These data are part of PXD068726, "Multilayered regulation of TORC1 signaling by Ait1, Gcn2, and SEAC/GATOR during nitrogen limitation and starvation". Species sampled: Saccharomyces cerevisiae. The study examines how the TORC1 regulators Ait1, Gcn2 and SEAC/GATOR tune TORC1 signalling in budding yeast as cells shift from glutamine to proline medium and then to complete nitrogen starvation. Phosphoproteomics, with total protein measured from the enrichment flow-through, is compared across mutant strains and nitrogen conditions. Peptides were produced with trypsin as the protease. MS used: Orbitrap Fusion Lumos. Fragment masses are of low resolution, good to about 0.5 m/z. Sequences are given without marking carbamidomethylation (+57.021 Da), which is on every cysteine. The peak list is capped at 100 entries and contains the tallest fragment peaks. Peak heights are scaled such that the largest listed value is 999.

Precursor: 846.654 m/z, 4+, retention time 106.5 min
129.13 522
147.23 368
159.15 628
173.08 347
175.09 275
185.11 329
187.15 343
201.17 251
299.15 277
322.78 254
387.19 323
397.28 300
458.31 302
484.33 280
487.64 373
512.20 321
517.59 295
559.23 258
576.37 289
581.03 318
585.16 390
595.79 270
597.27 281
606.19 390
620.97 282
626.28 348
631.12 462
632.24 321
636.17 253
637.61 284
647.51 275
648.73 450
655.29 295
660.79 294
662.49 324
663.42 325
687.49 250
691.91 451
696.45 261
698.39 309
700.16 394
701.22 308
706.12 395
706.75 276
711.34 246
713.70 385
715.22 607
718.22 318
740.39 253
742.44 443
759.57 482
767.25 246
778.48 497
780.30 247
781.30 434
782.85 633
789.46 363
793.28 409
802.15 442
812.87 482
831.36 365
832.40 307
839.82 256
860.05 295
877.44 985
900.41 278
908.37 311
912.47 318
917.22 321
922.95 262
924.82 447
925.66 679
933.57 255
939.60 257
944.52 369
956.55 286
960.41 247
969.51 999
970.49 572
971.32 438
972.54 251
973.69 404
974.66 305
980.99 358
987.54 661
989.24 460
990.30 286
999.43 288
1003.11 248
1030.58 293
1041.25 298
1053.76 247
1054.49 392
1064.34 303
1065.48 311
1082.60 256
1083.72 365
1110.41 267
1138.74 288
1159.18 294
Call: SLSHSGLDDGLEQGLNRS(+79.97)LS(+79.97)GLDLQNQNKK
P(correct): 0.75
Not ruled out: SLSHS(+79.97)GLDDGLEQGLNRSLS(+79.97)GLDLQNQNKK, 0.10; SLS(+79.97)HSGLDDGLEQGLNRSLS(+79.97)GLDLQNQNKK, 0.05
Source protein: RNA-binding protein PIN4 (PIN4, P34217); Protein's organism: Saccharomyces cerevisiae; Measured neutral mass: 3382.587 Da
Peak annotations (first sequence):
- 147.23: y(1)
- 517.59: y(4)
- 759.57: y(6)
- 987.54: y(8)
- 201.17: b(2)
- 512.20: b(5)
- 912.47: b(9)
- 969.51: b(10)
- 1082.60: b(11)
- 812.87: b(16)(2+)
- 1030.58: b(19)(2+)
- 687.49: b(19)(3+)
- 999.43: b(27)(3+)
- 129.13: y(1)-H2O
- 1159.18: y(20)-H3PO4(2+)
- 173.08: a(2)
- 484.33: a(5)
- 970.49: b(10)+i